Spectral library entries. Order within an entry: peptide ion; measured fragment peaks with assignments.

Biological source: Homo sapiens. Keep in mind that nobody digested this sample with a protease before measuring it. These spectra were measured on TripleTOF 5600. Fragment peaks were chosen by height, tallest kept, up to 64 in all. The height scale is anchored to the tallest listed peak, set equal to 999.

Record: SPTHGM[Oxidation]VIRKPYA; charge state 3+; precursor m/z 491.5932
110.072 957 immonium H
129.102 450
136.077 346 immonium Y
157.091 134
157.097 416 a2
157.105 183
167.090 138
185.092 186 b2
185.100 157
195.090 440
239.114 492
268.178 201
350.177 162 y3
430.229 201
430.236 278 y11+++
441.211 180
465.260 150
485.593 483 parent-H2O+++
573.326 139
594.330 546 y10++
637.424 279
637.438 167
644.840 375 y11++
658.429 136
702.389 189
747.453 139 y6
747.462 179
846.541 147
869.548 209
929.550 148
981.991 249
982.015 365
986.548 202
986.567 319
986.582 568 y9-CH4SO
986.597 417
986.617 235
1006.592 166
1050.577 538 y9
1113.516 153
1123.638 696 y10-CH4SO
1123.656 309
1123.673 170
1171.653 181
1179.665 150
1187.608 189
1187.638 556 y10
1187.675 259
1224.639 344
1224.711 226
1227.615 167
1235.661 154
1270.671 211 y11-H2O
1288.693 859 y11
1288.720 212
1385.726 504 y12
1385.758 467
1408.776 555
1454.805 475
1471.654 419
1471.674 564
1472.281 468
1472.384 347
1472.838 999
Confidence in the match: 0.99

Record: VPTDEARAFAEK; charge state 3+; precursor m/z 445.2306
130.087 128 y1-NH3
147.113 101 y1
171.114 60
201.123 48
245.078 40 int. DE
257.197 80
258.142 109 y2-H2O
314.142 37
347.195 67 y3
396.716 73
396.727 63 y7++
412.206 854 b8-NH3++
428.232 38
443.178 37 int. PTDE
518.764 62 y9++
565.304 62 y5
569.283 354 y10++
618.317 120
618.334 38
644.309 49
646.335 65
761.353 40
775.407 46 y7-NH3
791.369 76
791.385 37
792.436 76 y7
792.448 41
834.393 40
862.394 87
862.406 95
862.432 54
872.397 41
873.400 55
890.405 36
908.412 37
921.470 42
921.479 86 y8
921.512 39
959.463 50
963.436 36
991.435 90
991.452 96
991.468 120
1009.471 58
1019.469 51 y9-NH3
1036.485 71
1036.495 46 y9
1036.517 58
1036.531 58
1088.477 99
1088.488 60
1088.511 79
1119.568 62
1137.529 218
1137.541 67
1137.552 95 y10
1137.568 54
1137.580 319
1145.528 40
1147.533 175
1234.564 231
1234.612 999 y11
1315.673 79
1333.572 126
Confidence in the match: 0.99

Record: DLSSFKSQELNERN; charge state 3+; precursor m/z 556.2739
129.106 183
136.080 75
201.126 846 a2
216.100 45 int. SQ
229.122 215 b2
267.055 53
276.172 65 int. FK
316.150 71 b3
365.228 41
418.203 42 y3
418.216 81
450.239 48
485.279 106
485.294 49
515.226 38 y4-NH3
532.238 97 b5-H2O
532.252 214 y4
550.608 68 parent-NH3+++
620.342 40
628.307 37 y5-NH3
645.339 177 y5
645.359 63
648.364 40
720.369 83
720.388 42
762.372 39
774.346 42
774.367 127 y6
774.390 98
774.408 46
875.413 47 b8-H2O
885.418 56 y7-NH3
902.418 45
902.433 65 y7
902.443 38
971.447 49
971.461 57 y8-H2O
972.440 60 y8-NH3
972.456 64 y8-H2O 13C
989.433 137
989.451 265
989.469 413 y8
989.521 49
1022.467 86 b9
1064.482 61
1099.547 122 y9-H2O
1099.562 38
1111.515 70
1111.583 48
1117.551 85 y9
1117.571 149
1264.627 127 y10
1264.653 57
1351.593 164
1351.690 130
1420.670 112
1420.681 66 y12-H2O
1438.697 999 y12
1533.723 80
1533.768 59 y13-H2O
1533.807 38
1665.898 75
1666.733 58
1666.830 224
Confidence in the match: 0.99